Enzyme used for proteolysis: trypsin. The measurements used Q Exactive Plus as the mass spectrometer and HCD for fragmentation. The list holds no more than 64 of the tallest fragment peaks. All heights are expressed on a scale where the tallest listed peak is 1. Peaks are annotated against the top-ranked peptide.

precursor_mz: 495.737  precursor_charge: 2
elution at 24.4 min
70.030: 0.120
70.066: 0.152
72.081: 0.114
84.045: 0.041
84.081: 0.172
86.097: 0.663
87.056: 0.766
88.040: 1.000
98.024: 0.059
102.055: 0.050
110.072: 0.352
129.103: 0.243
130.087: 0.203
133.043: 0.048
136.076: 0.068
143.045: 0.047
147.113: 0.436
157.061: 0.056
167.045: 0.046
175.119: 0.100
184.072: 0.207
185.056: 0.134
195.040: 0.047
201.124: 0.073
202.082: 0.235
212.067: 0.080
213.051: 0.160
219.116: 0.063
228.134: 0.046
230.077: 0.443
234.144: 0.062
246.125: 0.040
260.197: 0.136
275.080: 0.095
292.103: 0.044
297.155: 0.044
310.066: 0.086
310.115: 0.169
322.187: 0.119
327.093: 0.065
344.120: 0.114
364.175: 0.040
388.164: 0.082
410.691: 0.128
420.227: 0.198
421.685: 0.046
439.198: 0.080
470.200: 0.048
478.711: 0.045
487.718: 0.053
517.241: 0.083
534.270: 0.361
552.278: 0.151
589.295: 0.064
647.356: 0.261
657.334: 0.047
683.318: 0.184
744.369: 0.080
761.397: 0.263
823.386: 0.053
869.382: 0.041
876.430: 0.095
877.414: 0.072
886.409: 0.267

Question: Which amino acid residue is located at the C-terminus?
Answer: Residue: lysine (K).

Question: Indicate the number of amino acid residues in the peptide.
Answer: Its length is 8 residues.

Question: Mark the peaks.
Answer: 147.113 -> y1 +K | 260.197 -> y2 +I | 420.227 -> y3 +C(+57.02) | 534.270 -> y4 +N | 647.356 -> y5 +L | 761.397 -> y6 +N | 876.430 -> y7 +D | 230.077 -> b2 +ND | 344.120 -> b3 +N | 129.103 -> y1-H2O | 130.087 -> y1-NH3 | 517.241 -> y4-NH3 | 744.369 -> y6-NH3 | 212.067 -> b2-H2O | 213.051 -> b2-NH3 | 327.093 -> b3-NH3 | 439.198 -> b4-H2O | 87.056 -> a1 | 202.082 -> a2 | 228.134 -> internal NL | 275.080 -> internal NC(+57.02) | 388.164 -> internal LNC(+57.02) | 84.081 -> imm(K-NH3) | 86.097 -> imm(L/I) | 88.040 -> imm(D) | 133.043 -> imm(C(cam))

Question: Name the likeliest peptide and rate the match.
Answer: NDNLNC(+57.02)IK
Match confidence: 99%